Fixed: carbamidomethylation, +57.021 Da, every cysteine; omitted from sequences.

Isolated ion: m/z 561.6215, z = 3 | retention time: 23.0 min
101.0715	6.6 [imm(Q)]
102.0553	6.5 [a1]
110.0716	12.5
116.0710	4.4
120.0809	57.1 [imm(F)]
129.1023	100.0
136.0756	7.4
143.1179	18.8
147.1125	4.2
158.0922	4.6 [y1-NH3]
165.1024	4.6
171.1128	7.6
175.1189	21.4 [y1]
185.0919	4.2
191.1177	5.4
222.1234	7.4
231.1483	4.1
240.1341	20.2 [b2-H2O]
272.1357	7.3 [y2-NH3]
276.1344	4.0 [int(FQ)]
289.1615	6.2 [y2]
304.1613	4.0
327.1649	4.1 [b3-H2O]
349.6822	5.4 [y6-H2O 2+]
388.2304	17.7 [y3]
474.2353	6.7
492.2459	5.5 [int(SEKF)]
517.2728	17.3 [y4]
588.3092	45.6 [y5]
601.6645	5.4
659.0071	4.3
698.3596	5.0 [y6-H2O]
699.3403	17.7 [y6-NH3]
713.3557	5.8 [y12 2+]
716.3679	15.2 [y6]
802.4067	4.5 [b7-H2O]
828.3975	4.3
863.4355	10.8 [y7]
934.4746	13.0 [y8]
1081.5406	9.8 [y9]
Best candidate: EKSEKFAFQAEVNR
Assignment confidence: 99%
Modifications: none; Precursor error: +0.2 ppm; Bond coverage: 10 of 13; Taxon: Homo sapiens; Measured neutral mass: 1681.843 Da

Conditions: This one is from Homo sapiens. Sample details: material: primary fibroblasts; treatment: interleukin 1-beta; extract: cytoplasmic fraction; method: Q Exactive, data-dependent, label-free. enzyme=trypsin. Fragmented using HCD.